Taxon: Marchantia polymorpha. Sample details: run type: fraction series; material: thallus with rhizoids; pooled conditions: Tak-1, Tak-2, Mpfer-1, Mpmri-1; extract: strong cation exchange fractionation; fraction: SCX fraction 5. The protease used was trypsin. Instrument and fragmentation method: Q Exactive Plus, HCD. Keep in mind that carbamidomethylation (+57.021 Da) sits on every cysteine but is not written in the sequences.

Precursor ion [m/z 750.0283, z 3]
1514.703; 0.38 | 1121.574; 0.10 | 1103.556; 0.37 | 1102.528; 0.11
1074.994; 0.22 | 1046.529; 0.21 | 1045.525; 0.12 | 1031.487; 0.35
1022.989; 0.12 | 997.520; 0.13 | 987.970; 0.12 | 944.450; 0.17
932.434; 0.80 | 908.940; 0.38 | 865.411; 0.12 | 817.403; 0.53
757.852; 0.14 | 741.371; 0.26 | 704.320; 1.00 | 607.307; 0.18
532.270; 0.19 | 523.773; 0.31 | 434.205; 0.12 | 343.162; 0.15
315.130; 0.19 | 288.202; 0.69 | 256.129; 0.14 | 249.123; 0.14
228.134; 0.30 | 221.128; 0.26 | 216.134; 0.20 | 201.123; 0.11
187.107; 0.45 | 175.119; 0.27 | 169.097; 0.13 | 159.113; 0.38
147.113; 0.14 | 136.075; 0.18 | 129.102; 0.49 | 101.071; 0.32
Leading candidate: VSSSASSKPSNNGLDIGDEDLR
Estimated confidence: 0.99
Modifications: none | Molecular formula: C90H150N28O39 | Precursor error: +0.7 ppm | Bonds covered: 15 of 21 | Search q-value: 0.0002 | Observed mass: 2247.063 Da | Order not fixed by the main ion series: S7-K8, P9-N12, G17-D18, E19-D20
Annotation:
1514.703; 0.38 "y14" | 1121.574; 0.10 "unassigned" | 1103.556; 0.37 "unassigned" | 1102.528; 0.11 "y10"
1074.994; 0.22 "y21^2" | 1046.529; 0.21 "unassigned" | 1045.525; 0.12 "y9" | 1031.487; 0.35 "y20^2"
1022.989; 0.12 "y20-NH3^2" | 997.520; 0.13 "unassigned" | 987.970; 0.12 "y19^2" | 944.450; 0.17 "y18^2"
932.434; 0.80 "y8" | 908.940; 0.38 "y17^2" | 865.411; 0.12 "y16^2" | 817.403; 0.53 "y7"
757.852; 0.14 "y14^2" | 741.371; 0.26 "unassigned" | 704.320; 1.00 "y6" | 607.307; 0.18 "unassigned"
532.270; 0.19 "y4" | 523.773; 0.31 "unassigned" | 434.205; 0.12 "unassigned" | 343.162; 0.15 "b4-H2O"
315.130; 0.19 "unassigned" | 288.202; 0.69 "y2" | 256.129; 0.14 "b3-H2O" | 249.123; 0.14 "unassigned"
228.134; 0.30 "unassigned" | 221.128; 0.26 "unassigned" | 216.134; 0.20 "int. SK" | 201.123; 0.11 "unassigned"
187.107; 0.45 "b2" | 175.119; 0.27 "y1" | 169.097; 0.13 "b2-H2O" | 159.113; 0.38 "a2"
147.113; 0.14 "unassigned" | 136.075; 0.18 "unassigned" | 129.102; 0.49 "unassigned" | 101.071; 0.32 "unassigned"